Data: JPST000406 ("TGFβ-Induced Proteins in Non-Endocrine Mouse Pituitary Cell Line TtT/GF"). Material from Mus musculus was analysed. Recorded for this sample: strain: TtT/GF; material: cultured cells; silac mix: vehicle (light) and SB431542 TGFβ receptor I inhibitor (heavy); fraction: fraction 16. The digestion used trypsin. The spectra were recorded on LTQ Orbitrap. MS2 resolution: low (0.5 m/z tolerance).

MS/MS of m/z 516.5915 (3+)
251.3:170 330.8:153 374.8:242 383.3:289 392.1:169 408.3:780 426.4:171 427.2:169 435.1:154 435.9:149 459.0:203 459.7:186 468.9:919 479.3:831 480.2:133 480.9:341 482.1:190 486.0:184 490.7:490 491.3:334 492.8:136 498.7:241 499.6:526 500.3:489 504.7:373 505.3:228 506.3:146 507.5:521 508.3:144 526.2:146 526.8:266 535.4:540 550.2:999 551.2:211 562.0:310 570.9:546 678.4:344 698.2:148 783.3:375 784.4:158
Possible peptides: {"GPHAASDFSQAAPTGK(+6.02)": "highly likely, 90%"}
Modifications: a heavy SILAC label on K16
Error: +3.6 ppm
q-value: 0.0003
Protein: Melanoma-associated antigen D1 (Maged1, Q9QYH6)
Protein positions: 123-138
Taxon: Mus musculus
Residues the ladder does not order: G1-F8, P13-G15
Ion assignments: [(408.3, "y4"), (479.3, "y5"), (550.2, "y6"), (678.4, "y7"), (783.3, "b8"), (392.1, "b8++"), (499.6, "b10++"), (535.4, "b11++"), (570.9, "b12++"), (698.2, "b15++"), (526.2, "b11-H2O++"), (383.3, "y8++ or b8-H2O++"), (480.2, "y5 13C"), (551.2, "y6 13C"), (784.4, "b8 13C")]